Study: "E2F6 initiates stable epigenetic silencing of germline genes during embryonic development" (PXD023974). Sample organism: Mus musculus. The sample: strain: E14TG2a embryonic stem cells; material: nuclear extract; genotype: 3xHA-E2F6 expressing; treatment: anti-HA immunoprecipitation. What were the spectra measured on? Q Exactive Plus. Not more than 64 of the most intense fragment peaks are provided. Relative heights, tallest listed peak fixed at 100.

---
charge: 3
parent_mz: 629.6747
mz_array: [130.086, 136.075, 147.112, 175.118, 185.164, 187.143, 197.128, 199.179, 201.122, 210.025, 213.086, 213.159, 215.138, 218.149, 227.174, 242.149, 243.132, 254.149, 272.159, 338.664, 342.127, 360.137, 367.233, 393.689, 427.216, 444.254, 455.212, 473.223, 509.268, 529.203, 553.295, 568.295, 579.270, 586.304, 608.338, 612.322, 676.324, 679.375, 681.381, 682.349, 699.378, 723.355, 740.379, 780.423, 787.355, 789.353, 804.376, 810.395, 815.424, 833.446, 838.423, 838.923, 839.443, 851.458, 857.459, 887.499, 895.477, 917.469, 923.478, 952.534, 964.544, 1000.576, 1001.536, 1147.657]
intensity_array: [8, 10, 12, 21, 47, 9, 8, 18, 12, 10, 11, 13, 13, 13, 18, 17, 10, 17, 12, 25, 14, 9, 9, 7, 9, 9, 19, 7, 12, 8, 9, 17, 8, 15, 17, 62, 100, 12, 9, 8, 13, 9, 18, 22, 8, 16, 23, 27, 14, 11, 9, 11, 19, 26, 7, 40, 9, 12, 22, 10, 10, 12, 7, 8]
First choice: ETELLLGTLLQPAM[+15.9949]WR
Chance of being right: 0.98
Not ruled out: n/a
Mods: oxidation on M14 | Calculated mass: 1885.9972 Da | Mass error: +2.7 ppm | Share of listed intensity explained: 46% | Backbone bonds with an ion: 10 of 15 | From protein: Undifferentiated embryonic cell transcription factor 1 (Utf1, Q6J1H4) | Position in protein: 67-82 | Measured neutral mass: 1886.002 Da | Stretches of unproven order: E1-E3, G7-T8, A13-W15
Annotation: 676.324 (y5) | 612.322 (y5-CH4SO) | 338.664 (y5 2+) | 804.376 (y6) | 175.118 (y1) | 839.443 (b8-H2O) | 455.212 (b4-H2O) | 740.379 (y6-CH4SO) | 608.338 (precursor-CH4SO 3+) | 254.149 (LGT-H2O internal) | 568.295 (b5-H2O) | 586.304 (b5) | 342.127 (b3-H2O) | 699.378 (b6) | 917.469 (y7) | 272.159 (LGT internal) | 213.086 (b2-H2O) | 952.534 (b9-H2O) | 681.381 (b6-H2O) | 360.137 (b3) | 579.270 (y4) | 787.355 (y6-NH3) | 857.459 (b8) | 473.223 (b4)